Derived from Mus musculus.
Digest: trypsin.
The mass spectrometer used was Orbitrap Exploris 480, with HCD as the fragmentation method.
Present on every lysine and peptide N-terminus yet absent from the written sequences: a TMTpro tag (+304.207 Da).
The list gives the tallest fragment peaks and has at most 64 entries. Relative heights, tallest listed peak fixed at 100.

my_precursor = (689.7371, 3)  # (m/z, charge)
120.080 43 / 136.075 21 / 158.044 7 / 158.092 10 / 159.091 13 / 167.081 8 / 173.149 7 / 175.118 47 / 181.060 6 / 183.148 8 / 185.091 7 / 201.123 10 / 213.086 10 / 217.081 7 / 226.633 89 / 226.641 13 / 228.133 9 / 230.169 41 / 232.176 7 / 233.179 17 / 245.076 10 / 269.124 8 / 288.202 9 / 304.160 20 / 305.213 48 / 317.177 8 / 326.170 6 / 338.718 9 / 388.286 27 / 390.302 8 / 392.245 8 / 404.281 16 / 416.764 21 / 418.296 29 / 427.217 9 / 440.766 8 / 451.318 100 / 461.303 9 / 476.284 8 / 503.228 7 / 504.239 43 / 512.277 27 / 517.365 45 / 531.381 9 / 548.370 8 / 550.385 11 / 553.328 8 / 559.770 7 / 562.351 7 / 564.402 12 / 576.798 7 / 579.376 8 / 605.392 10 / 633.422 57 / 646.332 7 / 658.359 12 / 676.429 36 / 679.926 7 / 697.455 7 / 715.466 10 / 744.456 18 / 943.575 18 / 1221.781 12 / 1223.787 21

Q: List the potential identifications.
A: VLPTIDLSTM(ox)PQK
Confidence in the match: firm, 99%

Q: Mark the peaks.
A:
* 451.32 = y1
* 579.38 = y2
* 676.43 = y3
* 338.72 = y3^2
* 404.28 = b1
* 517.37 = b2
* 715.47 = b4
* 943.58 = b6
* 562.35 = y2-NH3
* 697.46 = b4-H2O
* 427.22 = int. PTID
* 305.21 = whole tag

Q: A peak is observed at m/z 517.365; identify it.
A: Identity of m/z 517.365: b2 - the first 2 residues (VL), charge 1+.

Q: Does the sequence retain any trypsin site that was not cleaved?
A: Zero.